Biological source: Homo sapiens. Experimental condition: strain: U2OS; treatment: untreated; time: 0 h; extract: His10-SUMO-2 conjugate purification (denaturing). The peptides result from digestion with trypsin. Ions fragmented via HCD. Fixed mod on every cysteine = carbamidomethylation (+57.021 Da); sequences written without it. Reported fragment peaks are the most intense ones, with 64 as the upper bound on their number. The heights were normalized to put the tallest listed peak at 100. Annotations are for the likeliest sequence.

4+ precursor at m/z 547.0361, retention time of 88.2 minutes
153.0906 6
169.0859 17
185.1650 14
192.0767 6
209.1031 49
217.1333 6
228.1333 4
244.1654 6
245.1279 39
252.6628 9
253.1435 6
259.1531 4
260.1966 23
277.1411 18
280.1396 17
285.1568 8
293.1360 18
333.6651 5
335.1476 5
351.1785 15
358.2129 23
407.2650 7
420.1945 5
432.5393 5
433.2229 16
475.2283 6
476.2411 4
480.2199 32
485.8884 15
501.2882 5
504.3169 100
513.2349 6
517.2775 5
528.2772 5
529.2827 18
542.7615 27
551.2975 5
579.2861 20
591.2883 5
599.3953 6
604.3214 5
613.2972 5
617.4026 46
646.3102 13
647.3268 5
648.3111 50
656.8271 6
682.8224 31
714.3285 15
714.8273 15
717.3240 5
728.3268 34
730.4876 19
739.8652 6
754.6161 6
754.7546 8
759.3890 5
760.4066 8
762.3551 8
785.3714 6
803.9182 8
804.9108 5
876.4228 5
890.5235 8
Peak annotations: 260.20 is y2, 407.27 is y3, 504.32 is y4, 252.66 is y4++, 617.40 is y5, 730.49 is y6, 890.52 is y7, 760.41 is y12++, 803.92 is y13++, 209.10 is b2, 280.14 is b3, 351.18 is b4, 480.22 is b5, 579.29 is b6, 333.67 is b7++, 542.76 is b10++, 591.29 is b11++, 648.31 is b12++, 432.54 is b12+++, 728.33 is b13++, 485.89 is b13+++, 476.24 is b9-H2O++, 551.30 is a6, 217.13 is internal PF-CO, 245.13 is internal PF, 358.21 is internal LPF
Leading candidate: AHAAEVSFRDPNCLLPFIK, high
Monoisotopic mass: 2184.1150 Da; Precursor mass error: +0.1 ppm; Protein: Protein TASOR 2 (TASOR2, Q5VWN6); Position in protein: 861-879; Order not fixed by the main ion series: A1-H2, F8-D10, I18-K19